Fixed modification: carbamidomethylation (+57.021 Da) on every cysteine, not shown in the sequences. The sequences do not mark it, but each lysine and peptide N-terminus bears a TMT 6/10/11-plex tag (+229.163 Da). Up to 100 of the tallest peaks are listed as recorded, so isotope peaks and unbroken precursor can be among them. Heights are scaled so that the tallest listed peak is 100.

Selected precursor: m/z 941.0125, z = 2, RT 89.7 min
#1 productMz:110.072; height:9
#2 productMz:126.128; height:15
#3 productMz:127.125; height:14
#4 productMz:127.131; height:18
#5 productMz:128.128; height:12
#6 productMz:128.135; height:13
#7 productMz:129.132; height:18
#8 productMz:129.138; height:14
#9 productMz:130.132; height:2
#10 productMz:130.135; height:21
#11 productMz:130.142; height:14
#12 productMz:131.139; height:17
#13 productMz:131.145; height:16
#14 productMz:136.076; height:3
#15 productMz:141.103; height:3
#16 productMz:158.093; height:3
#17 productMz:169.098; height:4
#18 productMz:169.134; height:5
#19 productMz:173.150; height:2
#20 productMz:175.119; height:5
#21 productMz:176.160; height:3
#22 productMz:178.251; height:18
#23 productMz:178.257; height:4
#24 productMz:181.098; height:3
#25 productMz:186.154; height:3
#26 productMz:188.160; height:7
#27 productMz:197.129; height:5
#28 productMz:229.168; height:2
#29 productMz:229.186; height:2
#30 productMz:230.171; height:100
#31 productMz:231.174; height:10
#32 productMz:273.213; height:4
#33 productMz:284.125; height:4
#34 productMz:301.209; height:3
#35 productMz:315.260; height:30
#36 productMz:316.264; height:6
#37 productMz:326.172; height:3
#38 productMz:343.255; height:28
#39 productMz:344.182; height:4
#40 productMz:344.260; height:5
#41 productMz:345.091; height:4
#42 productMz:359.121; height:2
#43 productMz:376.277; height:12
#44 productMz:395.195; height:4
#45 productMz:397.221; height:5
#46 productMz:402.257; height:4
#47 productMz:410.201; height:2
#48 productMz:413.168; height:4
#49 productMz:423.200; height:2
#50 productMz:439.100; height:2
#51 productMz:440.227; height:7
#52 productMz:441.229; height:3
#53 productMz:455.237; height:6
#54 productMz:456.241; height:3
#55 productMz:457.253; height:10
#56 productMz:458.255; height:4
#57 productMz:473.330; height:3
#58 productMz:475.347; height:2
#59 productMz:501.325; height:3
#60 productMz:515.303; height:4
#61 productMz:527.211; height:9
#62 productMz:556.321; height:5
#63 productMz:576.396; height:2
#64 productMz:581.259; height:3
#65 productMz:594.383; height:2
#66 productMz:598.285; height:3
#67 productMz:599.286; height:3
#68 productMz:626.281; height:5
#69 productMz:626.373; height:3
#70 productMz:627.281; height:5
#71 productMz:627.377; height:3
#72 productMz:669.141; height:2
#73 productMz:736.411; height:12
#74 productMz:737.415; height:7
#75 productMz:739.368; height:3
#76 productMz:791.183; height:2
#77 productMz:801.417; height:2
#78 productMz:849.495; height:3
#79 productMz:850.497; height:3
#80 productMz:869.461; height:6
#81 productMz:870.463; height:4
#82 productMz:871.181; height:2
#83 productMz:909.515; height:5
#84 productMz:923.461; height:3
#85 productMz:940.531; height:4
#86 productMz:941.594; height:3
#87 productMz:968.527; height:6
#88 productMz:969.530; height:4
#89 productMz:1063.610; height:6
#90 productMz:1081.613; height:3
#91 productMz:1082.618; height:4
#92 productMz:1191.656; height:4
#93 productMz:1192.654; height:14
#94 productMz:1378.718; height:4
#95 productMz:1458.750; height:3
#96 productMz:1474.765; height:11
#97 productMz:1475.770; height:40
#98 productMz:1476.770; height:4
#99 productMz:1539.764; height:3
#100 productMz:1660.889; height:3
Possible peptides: {"IPADENVLPM(+15.99)VPAGGR": "99%"}
Intensity explained: 66%; Backbone bonds with an ion: 8 of 15; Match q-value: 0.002; Taxon: Desulfitobacterium hafniense; Observed mass: 1880.010 Da; Order not fixed by the main ion series: P2-D4, E5-N6, P9-M10, P12-G15
Peak labels:
tag reporter	126.128
tag reporter	127.125
tag reporter	127.131
tag reporter	128.128
tag reporter	128.135
tag reporter	129.132
tag reporter	129.138
tag reporter	130.132
tag reporter	130.135
tag reporter	130.142
tag reporter	131.139
tag reporter	131.145
y1-NH3	158.093
y1	175.119
tag ion	230.171
tag ion iso1	231.174
internal PAD	284.125
a1	315.260
a1 iso1	316.264
b1	343.255
b1 iso1	344.260
internal DEN	359.121
internal PADE	413.168
y5-NH3	440.227
y5-NH3 iso1	441.229
y5	457.253
y5 iso1	458.255
internal PADEN	527.211
y6	556.321
internal PADENV	626.281
b4	626.373
b4 iso1	627.377
y8-CH4SO	736.411
y8-CH4SO iso1	737.415
y9-CH4SO	849.495
y9-CH4SO iso1	850.497
b6	869.461
b6 iso1	870.463
a7	940.531
b7	968.527
b7 iso1	969.530
b8-H2O	1063.610
b8	1081.613
y12-CH4SO	1191.656
y15-CH4SO	1474.765

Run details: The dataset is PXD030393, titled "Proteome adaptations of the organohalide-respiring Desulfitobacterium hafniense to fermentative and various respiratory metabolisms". The sample originates from Desulfitobacterium hafniense DCB-2. Sample details: strain: DCB-2; material: cells; extract: OFF-Gel peptide fraction; fraction: 01. The protease used was trypsin. Spectra from Orbitrap Fusion Lumos, fragmentation method HCD.